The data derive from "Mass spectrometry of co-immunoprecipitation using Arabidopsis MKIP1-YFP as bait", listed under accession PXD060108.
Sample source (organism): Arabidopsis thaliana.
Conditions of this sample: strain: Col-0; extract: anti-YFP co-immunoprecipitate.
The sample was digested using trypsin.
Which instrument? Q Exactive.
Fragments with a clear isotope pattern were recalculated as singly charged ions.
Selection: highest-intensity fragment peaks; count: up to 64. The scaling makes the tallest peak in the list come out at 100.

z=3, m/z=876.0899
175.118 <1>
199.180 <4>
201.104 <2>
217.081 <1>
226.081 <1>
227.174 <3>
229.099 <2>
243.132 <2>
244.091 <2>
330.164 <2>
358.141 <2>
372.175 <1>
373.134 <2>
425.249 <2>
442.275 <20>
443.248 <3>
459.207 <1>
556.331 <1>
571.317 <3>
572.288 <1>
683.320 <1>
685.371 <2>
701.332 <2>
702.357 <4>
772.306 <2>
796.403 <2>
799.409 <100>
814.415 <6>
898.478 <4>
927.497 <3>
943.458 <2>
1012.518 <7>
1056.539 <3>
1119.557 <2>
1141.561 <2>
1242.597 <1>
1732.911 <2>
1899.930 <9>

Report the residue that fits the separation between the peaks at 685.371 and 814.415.
Here the gap is 129.044, a match for glutamate (E) with its residue mass of 129.043.

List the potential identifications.
LISELEELEGENEENVPMEPGIR 99%

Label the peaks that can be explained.
799.409 [y7], 442.275 [y4], 1012.518 [y9], 814.415 [b7], 702.357 [y6], 199.180 [a2], 898.478 [y8], 571.317 [y5], 1056.539 [b9], 227.174 [b2], 443.248 [b4], 927.497 [b8], 330.164 [int. ISE], 244.091 [int. EN], 1141.561 [y10], 358.141 [int. PME], 685.371 [b6], 796.403 [b7-H2O], 425.249 [y4-NH3], 201.104 [int. PM-CO], 229.099 [int. PM], 243.132 [int. EL], 373.134 [int. ENE], 372.175 [int. ELE], 556.331 [b5], 459.207 [int. SELE], 175.118 [y1], 226.081 [int. EN-H2O], 1242.597 [b11], 217.081 [int. SE]